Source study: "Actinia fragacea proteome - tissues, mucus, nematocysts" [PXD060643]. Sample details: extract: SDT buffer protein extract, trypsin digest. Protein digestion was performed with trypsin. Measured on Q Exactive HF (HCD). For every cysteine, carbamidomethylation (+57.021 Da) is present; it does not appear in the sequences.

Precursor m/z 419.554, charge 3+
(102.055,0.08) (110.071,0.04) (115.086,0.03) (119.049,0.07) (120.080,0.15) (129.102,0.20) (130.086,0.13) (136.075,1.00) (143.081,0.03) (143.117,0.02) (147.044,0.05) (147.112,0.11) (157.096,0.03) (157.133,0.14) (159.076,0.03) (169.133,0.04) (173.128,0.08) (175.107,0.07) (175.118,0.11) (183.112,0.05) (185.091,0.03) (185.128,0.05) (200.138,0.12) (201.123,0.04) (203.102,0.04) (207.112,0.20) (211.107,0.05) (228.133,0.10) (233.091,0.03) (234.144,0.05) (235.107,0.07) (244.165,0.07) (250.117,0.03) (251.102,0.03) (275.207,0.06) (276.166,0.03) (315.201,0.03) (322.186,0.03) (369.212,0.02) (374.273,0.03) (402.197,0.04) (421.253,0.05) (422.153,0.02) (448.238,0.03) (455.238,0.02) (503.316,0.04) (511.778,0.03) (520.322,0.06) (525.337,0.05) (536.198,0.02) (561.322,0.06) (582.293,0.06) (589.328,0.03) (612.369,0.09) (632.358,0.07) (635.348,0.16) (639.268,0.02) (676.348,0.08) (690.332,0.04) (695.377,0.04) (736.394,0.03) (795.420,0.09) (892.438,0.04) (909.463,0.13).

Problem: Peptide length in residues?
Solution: Its length is 10 residues.

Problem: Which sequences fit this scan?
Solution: YALNYEEVKK 0.99

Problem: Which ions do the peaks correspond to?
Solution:
136.075	immonium Y
129.102	y1-H2O
207.112	a2
157.133	AL-CO internal
909.463	y7
130.086	y1-NH3
200.138	LN-CO internal
147.112	y1
228.133	LN internal
795.420	y6
102.055	immonium E
235.107	b2
632.358	y5
275.207	y2
185.128	AL internal
503.316	y4
892.438	y7-NH3
511.778	y8++
374.273	y3
455.238	y7++
536.198	NYEE internal
422.153	YEE internal

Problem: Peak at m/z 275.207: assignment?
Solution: The ion at m/z 275.207 is y2, corresponding to the last 2 residues (KK), charge 1+.

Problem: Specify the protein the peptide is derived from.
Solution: 40S ribosomal protein S4 (LOC116290685, A0A6P8HDA6, Actinia tenebrosa), residues 82 to 91.

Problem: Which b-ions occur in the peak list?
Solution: b2.